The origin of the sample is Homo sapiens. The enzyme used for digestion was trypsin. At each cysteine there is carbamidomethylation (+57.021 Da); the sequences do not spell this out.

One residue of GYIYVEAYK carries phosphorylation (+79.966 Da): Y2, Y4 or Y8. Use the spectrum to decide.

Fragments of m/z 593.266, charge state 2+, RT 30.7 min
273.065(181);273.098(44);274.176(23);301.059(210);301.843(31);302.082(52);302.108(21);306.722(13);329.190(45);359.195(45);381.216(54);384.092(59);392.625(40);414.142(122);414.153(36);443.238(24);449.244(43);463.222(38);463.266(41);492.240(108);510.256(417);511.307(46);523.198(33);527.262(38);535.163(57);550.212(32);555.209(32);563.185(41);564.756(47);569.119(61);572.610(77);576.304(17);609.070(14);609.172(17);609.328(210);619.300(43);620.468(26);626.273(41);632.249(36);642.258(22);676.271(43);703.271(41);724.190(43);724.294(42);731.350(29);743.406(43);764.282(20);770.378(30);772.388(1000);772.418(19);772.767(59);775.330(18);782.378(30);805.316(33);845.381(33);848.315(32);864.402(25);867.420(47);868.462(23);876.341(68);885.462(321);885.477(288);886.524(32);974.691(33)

Site = Y2; peptide = GY[Phospho]IYVEAYK. Localization to Y2 is in line with b2 at 301.059, y6 at 772.388 and y7 at 885.477; localization to Y4 is not. Placement on Y2 fits y4 at 510.256, y6 at 772.388 and y7 at 885.477; placement on Y8 does not.

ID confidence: 99%
Ions assigned:
* 381.216 = y3 +AYK
* 510.256 = y4 +E
* 609.328 = y5 +V
* 772.388 = y6 +Y
* 885.477 = y7 +I
* 443.238 = y7++
* 564.756 = y8++ +Y[Phospho]
* 301.059 = b2 +GY[Phospho]
* 414.142 = b3 +I
* 676.271 = b5 +YV
* 805.316 = b6 +E
* 876.341 = b7 +A
* 492.240 = y4-H2O
* 868.462 = y7-NH3
* 273.065 = a2
* 463.222 = int YVEA